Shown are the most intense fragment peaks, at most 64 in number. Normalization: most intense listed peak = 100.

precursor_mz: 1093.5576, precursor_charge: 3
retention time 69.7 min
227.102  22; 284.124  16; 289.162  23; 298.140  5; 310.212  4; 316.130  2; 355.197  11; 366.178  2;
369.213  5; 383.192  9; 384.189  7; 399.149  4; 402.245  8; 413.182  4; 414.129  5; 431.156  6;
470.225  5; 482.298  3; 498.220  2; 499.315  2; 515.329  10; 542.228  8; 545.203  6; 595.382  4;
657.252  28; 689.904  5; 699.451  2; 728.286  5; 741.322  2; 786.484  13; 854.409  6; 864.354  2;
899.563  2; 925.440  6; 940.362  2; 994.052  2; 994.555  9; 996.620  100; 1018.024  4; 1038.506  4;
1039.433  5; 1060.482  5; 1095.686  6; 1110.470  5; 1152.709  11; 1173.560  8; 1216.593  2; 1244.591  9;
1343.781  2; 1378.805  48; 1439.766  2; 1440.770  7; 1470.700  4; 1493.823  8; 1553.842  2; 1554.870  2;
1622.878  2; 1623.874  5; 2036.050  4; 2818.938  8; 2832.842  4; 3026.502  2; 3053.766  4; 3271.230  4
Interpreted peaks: 996.620 is y10 | 1378.805 is y14 | 657.252 is int PEWED | 289.162 is y3 | 227.102 is int PE | 284.124 is int PEG | 786.484 is y8 | 1152.709 is y12 | 515.329 is y5 | 383.192 is int PEGV | 1244.591 is b12 | 1173.560 is b11 | 1493.823 is y15 | 402.245 is y4 | 542.228 is int PEWE | 1095.686 is y11 | 431.156 is int WED | 545.203 is int PASQ[Deamidated]C[Carbamidomethyl] | 1060.482 is b10 | 689.904 is y14^2 | 369.213 is int PISA | 298.140 is int APE | 413.182 is int PEW | 1470.700 is b14 | 1018.024 is y19^2 | 399.149 is int DPEG | 595.382 is int PISAIL | 310.212 is int PVI | 482.298 is int PISAI | 864.354 is b8 | 699.451 is y7 | 1622.878 is y16 | 316.130 is int EW | 899.563 is y9
Candidates: {"FTAPASQ[Deamidated]C[Carbamidomethyl]PVIAPEWEDPEGVPISAILIGGR": "90%"}
Modified residues: deamidation on Q7 and carbamidomethylation on C8
Share of listed intensity explained: 75%
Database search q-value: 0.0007
Source protein: Phosphoenolpyruvate carboxykinase [GTP] (pckG, A3DJE3)
Residues: 384-414
Precursor neutral mass: 3277.651 Da

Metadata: Conditions of this sample: organism: SEM1b microbial consortium (Ruminiclostridium thermocellum, Coprothermobacter proteolyticus, Methanothermobacter thermautotrophicus and others); material: cells from culture; medium: spruce cellulose medium; time: 23 h. The protein sample was treated with trypsin for digestion. Spectra were acquired by HCD fragmentation; the instrument was Q Exactive.